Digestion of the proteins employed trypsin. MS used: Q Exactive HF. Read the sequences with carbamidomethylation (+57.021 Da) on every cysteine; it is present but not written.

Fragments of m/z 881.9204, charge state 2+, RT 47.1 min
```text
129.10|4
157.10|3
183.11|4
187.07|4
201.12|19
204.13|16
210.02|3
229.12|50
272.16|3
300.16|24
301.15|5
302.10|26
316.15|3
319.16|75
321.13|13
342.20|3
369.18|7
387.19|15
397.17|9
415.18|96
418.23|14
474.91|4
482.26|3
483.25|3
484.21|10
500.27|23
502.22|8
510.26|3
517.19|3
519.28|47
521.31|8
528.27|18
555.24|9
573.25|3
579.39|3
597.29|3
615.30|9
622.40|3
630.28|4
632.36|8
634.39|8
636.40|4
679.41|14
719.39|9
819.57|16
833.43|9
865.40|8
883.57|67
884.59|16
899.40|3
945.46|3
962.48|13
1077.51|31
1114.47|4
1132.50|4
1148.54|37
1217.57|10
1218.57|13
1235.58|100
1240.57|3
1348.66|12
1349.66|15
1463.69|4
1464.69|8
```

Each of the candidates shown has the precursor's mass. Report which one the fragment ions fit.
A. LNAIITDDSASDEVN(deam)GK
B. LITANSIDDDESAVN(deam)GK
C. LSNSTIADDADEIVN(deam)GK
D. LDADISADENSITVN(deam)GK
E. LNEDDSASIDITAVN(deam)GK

D, LDADISADENSITVN(deam)GK. Matched b and y ions: 4 for A, 3 for B, 4 for C, 18 for D and 3 for E.

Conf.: very high, 99%
Peaks accounted for: y12 (1235.58), b4 (415.18), y3 (319.16), b2 (229.12), y5 (519.28), y11 (1148.54), y10 (1077.51), int. DAD (302.10), b3 (300.16), a5 (500.27), a2 (201.12), b5 (528.27), y2 (204.13), y13 isotope (1349.66), a4 (387.19), y4 (418.23), y12-H2O isotope (1218.57), y9 (962.48), y13 (1348.66), y12-H2O (1217.57), y7 (719.39), y8 (833.43), b4-H2O (397.17), b6 (615.30), y6 (632.36), y3-H2O (301.15), y1-H2O (129.10), y14 (1463.69), int. DA (187.07), b5-H2O (510.26), int. DIS (316.15), y9-NH3 (945.46), b6-H2O (597.29), a3 (272.16)